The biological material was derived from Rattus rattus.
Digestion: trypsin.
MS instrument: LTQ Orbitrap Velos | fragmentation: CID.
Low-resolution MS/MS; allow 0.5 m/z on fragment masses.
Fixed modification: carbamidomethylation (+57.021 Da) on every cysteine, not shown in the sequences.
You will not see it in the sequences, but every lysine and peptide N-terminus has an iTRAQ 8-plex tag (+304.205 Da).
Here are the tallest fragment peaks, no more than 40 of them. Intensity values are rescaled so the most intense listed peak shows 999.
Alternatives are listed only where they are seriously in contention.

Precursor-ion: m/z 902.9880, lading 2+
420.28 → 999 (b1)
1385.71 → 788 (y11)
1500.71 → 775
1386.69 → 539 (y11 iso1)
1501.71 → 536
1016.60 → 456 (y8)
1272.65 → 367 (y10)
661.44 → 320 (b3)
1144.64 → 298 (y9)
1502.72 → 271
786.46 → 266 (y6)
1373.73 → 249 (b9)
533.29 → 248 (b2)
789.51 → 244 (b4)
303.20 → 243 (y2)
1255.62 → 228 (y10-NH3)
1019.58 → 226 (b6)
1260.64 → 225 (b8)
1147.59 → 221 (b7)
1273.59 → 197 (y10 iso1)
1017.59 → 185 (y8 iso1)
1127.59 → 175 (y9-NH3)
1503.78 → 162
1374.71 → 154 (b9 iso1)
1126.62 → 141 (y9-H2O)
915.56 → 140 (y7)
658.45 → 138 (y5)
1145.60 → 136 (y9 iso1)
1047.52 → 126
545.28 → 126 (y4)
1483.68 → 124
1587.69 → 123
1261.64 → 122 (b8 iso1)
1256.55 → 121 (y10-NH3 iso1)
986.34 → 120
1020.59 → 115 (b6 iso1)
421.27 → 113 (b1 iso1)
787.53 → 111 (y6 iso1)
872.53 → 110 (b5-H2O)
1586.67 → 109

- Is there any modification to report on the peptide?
  Negative.

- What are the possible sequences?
  DIQQTEQLIEQR
Certainty: very high, 99%

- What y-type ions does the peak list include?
  y2, y4, y5, y6, y7, y8, y9, y10 and y11.

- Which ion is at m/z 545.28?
  m/z 545.28 is y4: the last 4 residues (IEQR), charge 1+.